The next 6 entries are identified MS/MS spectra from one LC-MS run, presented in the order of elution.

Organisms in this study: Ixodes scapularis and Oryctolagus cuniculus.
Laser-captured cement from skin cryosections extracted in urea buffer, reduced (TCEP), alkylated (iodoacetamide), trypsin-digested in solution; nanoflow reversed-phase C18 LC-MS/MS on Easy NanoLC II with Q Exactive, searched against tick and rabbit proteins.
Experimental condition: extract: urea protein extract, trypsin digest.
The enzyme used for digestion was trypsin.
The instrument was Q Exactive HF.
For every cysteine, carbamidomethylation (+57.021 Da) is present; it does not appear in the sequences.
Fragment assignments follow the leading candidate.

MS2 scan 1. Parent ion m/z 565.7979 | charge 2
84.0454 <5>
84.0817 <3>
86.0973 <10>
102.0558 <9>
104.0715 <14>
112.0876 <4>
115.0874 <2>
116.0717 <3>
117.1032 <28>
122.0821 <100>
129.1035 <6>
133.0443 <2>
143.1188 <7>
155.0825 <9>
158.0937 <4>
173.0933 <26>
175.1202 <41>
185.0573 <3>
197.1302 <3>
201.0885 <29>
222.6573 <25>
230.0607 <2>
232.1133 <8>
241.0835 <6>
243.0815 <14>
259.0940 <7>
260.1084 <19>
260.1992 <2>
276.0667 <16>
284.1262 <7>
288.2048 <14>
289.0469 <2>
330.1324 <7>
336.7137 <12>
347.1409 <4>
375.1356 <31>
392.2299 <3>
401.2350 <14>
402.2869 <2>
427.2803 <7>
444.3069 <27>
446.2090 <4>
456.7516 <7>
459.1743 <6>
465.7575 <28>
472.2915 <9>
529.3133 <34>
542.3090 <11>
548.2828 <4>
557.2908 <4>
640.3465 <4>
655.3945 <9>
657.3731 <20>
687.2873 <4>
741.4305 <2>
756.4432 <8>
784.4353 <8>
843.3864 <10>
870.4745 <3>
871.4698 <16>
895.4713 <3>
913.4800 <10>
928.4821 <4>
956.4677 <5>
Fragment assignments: y1 175.12 | y2 288.20 | y3 444.31 | y5^2+ 336.71 | y6^2+ 401.24 | y7^2+ 465.76 | b2 201.09 | b3 330.13 | b4 459.17 | b6 687.29 | b7 843.39 | b8 956.47 | y1-17 158.09 | y3-17 427.28 | y4-17 542.31 | y5-17 655.39 | y6-17 784.44 | y6-18^2+ 392.23 | y7-17 913.48 | y7-18^2+ 456.75 | a2 173.09 | a8 928.48 | E-18 immonium 84.05 | L/I immonium 86.10 | E immonium 102.06 | R-17 immonium 112.09
Candidate peptides:
1. AEEELDRIR [secure]
Another precursor seems to contribute: VCDVQGPSIR (2+), giving b2 260.11 | b3 375.14 | y4 472.29 | y5 529.31 | y6 657.37 | y7 756.44 | y8 871.47

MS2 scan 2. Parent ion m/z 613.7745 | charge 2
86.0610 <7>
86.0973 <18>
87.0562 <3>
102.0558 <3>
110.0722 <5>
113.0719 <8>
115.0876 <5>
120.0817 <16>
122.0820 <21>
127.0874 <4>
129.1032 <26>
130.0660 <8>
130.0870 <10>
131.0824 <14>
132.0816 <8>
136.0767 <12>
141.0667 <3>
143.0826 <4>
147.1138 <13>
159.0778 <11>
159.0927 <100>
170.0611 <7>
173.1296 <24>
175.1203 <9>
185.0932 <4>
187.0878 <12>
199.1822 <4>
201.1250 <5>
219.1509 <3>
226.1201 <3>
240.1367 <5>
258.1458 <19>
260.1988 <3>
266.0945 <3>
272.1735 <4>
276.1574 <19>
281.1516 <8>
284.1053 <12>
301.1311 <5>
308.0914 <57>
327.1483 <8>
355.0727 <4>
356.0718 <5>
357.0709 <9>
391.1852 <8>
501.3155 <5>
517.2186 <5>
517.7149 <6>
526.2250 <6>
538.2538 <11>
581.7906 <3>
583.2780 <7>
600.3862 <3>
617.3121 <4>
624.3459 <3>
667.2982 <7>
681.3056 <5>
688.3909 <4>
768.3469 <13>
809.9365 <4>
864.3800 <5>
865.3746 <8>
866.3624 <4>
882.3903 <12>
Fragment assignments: y1 147.11 | y2 276.16 | y3 391.19 | y4 538.25 | y5 667.30 | y6 768.35 | y7 882.39 | b2 159.08 | y1-18 129.10 | y1-17 130.09 | y2-18 258.15 | y7-18 864.38 | y8-17^2+ 526.23 | b2-18 141.07 | b3-18 327.15 | a2 131.08 | int WN 301.13 | N immonium 87.06 | E immonium 102.06 | F immonium 120.08 | W immonium 159.09
Candidate peptides:
1. GTWNTEFDEK [secure]

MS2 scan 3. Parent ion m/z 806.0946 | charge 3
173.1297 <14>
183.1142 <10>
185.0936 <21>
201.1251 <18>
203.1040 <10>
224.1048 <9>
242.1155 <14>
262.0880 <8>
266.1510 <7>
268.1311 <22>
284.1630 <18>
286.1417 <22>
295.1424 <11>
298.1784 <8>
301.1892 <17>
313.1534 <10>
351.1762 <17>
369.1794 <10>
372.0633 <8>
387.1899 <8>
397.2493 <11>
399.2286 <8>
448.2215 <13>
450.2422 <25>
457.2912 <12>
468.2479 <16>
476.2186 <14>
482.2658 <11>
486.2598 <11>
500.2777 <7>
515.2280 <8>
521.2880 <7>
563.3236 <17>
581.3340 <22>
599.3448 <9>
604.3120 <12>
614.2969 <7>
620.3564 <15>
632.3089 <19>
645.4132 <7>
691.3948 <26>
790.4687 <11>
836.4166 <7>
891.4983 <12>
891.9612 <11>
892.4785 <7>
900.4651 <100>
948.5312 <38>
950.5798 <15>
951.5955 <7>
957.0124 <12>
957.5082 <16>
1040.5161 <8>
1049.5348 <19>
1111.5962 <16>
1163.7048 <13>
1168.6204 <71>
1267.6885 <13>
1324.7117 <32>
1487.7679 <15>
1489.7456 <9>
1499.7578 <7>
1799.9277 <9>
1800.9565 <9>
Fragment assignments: y3 301.19 | y4 457.29 | y5 620.36 | y6 691.39 | y7 790.47 | y9 948.53 | y10 1111.60 | y11 1168.62 | y12 1267.69 | y13 1324.71 | y14 1487.77 | y18 1799.93 | y18^2+ 900.47 | y19^2+ 957.01 | b2 201.13 | b2-18 183.11 | b3-18 284.16 | b5-18 486.26 | b6-18 599.34 | b21-18^2+ 1049.53 | a2 173.13 | int TT-18 185.09 | int TT 203.10 | int PGS-18 224.10 | int PGS 242.12 | int PGSA 313.15 | int PGSAY 476.22 | y19^2+ iso1 957.51
Candidate peptides:
1. VTTTTIPGSAYGVGYGTVAYRPGK [secure]

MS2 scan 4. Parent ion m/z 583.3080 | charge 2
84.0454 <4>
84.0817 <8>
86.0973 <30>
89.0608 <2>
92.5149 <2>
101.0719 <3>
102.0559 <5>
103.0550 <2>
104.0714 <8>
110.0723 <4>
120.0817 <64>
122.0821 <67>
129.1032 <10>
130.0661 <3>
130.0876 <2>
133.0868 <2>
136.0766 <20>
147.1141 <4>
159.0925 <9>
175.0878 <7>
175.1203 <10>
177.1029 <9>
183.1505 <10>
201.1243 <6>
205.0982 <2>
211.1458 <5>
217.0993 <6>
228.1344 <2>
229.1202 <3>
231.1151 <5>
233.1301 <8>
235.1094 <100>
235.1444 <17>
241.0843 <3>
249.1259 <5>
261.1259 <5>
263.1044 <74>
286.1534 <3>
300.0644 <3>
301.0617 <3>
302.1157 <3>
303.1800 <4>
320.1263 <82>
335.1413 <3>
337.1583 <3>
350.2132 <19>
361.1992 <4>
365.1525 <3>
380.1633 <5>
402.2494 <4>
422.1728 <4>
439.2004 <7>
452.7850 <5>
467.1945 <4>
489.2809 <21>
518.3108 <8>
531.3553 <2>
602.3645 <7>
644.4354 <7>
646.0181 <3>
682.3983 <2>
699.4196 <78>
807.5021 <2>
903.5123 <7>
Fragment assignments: y1 175.12 | y2 303.18 | y3 402.25 | y4 489.28 | y5 602.36 | y6 699.42 | y6^2+ 350.21 | y8 903.51 | b2 263.10 | b3 320.13 | b4 467.19 | y2-17 286.15 | y6-17 682.40 | b3-18 302.12 | a2 235.11 | a4 439.20 | int FG-28 177.10 | int PL-28 183.15 | int LS 201.12 | int FG 205.10 | int PL 211.15 | int VQ 228.13 | Q-17 immonium 84.05 | L/I immonium 86.10 | Q immonium 101.07 | F immonium 120.08
Candidate peptides:
1. DFGFPLSVQR [secure]

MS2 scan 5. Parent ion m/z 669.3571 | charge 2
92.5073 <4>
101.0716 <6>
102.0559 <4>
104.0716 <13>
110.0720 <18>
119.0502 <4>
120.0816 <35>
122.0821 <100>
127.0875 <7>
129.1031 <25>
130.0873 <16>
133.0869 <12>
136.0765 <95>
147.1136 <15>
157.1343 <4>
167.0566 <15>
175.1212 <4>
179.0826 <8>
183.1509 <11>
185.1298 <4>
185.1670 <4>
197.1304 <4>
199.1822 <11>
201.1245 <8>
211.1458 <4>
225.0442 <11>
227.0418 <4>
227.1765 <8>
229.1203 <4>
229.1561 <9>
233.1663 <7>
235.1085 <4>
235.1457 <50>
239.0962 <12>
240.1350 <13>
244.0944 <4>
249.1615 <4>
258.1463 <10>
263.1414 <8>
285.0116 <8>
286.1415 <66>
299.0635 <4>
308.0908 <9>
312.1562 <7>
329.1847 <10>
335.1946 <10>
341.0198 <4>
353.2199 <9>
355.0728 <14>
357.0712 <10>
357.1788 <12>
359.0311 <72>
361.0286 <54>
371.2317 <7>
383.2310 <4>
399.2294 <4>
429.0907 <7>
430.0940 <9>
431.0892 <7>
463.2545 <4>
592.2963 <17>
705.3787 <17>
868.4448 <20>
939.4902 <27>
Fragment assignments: y1 147.11 | y3 335.19 | y4 463.25 | y5 592.30 | y6 705.38 | y7 868.44 | y8 939.49 | b3 286.14 | b4 399.23 | y1-18 129.10 | y1-17 130.09 | a3 258.15 | a4 371.23 | Q immonium 101.07 | E immonium 102.06 | Y immonium 136.08
Candidate peptides:
1. GDLIAYLEQSTK [secure]

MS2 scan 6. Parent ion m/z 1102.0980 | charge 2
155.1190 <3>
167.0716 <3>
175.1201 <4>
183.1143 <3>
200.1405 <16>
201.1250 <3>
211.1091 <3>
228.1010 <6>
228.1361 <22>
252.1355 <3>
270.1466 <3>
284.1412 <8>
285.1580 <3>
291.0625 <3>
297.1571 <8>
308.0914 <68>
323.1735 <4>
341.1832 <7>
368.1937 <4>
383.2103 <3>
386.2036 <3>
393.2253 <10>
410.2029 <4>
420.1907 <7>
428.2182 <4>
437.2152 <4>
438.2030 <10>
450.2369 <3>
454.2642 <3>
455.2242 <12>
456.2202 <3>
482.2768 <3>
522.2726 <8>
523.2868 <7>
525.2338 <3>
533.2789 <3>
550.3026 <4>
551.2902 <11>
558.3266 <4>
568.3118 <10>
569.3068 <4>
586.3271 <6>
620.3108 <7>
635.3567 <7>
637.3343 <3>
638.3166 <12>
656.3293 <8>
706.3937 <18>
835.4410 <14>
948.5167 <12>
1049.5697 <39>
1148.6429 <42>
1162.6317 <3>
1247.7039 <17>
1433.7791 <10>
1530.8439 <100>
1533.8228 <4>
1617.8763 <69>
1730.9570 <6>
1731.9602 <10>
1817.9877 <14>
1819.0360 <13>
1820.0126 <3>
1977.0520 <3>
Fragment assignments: y1 175.12 | y3 393.23 | y4 522.27 | y5 635.36 | y6 706.39 | y7 835.44 | y8 948.52 | y9 1049.57 | y10 1148.64 | y11 1247.70 | y12 1433.78 | y13 1530.84 | y14 1617.88 | y15 1730.96 | y16 1817.99 | b2 228.14 | b3 285.16 | b4 386.20 | b6 586.33 | b2-17 211.11 | b4-18 368.19 | b5-18 455.22 | b5-17 456.22 | b6-18 568.31 | b6-17 569.31 | b7-17 656.33 | a2 200.14 | a6 558.33 | int SI-18 183.11 | int SI 201.13 | int PW 284.14 | int PWV 383.21 | int PWVV 482.28 | y15 iso1 1731.96
Candidate peptides:
1. NLGTSISPWVVTLEALEAFR [secure]